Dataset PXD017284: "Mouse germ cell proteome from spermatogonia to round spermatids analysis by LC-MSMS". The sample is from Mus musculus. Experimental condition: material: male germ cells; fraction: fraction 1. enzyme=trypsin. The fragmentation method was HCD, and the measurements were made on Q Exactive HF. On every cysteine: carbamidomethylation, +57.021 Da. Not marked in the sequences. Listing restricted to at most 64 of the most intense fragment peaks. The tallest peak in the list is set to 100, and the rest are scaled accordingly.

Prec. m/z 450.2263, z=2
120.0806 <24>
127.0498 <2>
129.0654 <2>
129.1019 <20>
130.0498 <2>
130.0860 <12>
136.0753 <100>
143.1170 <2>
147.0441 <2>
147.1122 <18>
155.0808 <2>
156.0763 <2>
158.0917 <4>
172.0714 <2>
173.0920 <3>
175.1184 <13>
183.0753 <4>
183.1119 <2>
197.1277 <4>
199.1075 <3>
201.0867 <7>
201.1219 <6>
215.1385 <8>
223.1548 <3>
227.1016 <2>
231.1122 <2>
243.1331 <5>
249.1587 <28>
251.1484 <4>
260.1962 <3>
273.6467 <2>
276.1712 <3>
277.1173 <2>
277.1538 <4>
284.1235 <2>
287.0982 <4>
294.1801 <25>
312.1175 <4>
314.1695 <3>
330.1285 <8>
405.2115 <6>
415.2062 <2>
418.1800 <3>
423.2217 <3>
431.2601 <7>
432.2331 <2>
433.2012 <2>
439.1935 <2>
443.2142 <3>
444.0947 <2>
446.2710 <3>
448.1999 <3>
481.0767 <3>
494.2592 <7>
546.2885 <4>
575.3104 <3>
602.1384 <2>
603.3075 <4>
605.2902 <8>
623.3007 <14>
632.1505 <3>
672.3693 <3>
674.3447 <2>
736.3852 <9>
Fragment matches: y1 +K at 147.1122, y2 +F at 294.1801, y3 +E at 423.2217, y4 +A at 494.2592, y5 +E at 623.3007, y6 +L at 736.3852, b2 +YL at 277.1538, y1-H2O at 129.1019, y1-NH3 at 130.0860, y2-H2O at 276.1712, y3-H2O at 405.2115, y5-H2O at 605.2902, a2 at 249.1587, int. EA-CO at 173.0920, int. EA-H2O at 183.0753, int. EA at 201.0867, int. LE-CO at 215.1385, int. LE at 243.1331, int. EF at 277.1173, int. EAE-H2O at 312.1175, int. LEA at 314.1695, int. EAE at 330.1285, int. LEAE at 443.2142, immonium F at 120.0806, immonium Y at 136.0753
Candidate: YLEAEFK
ID confidence: 99%
Formula: C43H62N8O13
Error: -6.2 ppm
Protein: Nonsense-mediated mRNA decay factor SMG5 (Smg5, Q6ZPY2)
Organism: Mus musculus